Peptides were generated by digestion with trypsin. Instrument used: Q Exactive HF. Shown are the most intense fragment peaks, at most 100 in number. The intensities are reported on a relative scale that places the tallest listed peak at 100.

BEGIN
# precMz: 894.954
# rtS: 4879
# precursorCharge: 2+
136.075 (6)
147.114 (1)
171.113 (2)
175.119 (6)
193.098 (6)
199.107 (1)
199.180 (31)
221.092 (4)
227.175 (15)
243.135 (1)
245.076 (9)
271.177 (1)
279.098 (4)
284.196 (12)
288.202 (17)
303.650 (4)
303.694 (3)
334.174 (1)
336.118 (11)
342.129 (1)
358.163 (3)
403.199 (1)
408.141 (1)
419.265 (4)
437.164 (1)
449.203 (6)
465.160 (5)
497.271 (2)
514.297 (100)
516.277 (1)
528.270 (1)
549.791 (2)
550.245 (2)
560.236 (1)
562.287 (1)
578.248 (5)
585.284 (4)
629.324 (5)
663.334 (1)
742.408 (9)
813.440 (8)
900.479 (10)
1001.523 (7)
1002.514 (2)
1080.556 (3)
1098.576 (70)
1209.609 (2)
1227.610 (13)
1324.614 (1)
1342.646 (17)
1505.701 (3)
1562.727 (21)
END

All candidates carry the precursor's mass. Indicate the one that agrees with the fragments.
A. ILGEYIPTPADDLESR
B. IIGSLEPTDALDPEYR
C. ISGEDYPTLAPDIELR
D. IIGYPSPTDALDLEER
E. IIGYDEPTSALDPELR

The peptide is IIGYDEPTSALDPELR (E). Match counts for b and y ions: 5 for A, 5 for B, 5 for C, 6 for D and 17 for E.

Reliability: 0.99
What each peak is: imm. Y (136.075) | internal IG (171.113) | y1 (175.119) | internal GY-CO (193.098) | internal PT (199.107) | a2 (199.180) | internal GY (221.092) | b2 (227.175) | internal EL (243.135) | internal DE (245.076) | y2-NH3 (271.177) | internal YD (279.098) | b3 (284.196) | y2 (288.202) | internal IGY (334.174) | internal GYD (336.118) | internal DEP (342.129) | internal YDE (408.141) | internal IGYD (449.203) | internal GYDE (465.160) | y4-NH3 (497.271) | y4 (514.297) | y10^2 (549.791) | b5 (562.287) | internal PTSALD (585.284) | y5 (629.324) | y6 (742.408) | y7 (813.440) | y8 (900.479) | y9 (1001.523) | y10-H2O (1080.556) | y10 (1098.576) | y11-H2O (1209.609) | y11 (1227.610) | y12 (1342.646) | y13 (1505.701) | y14 (1562.727)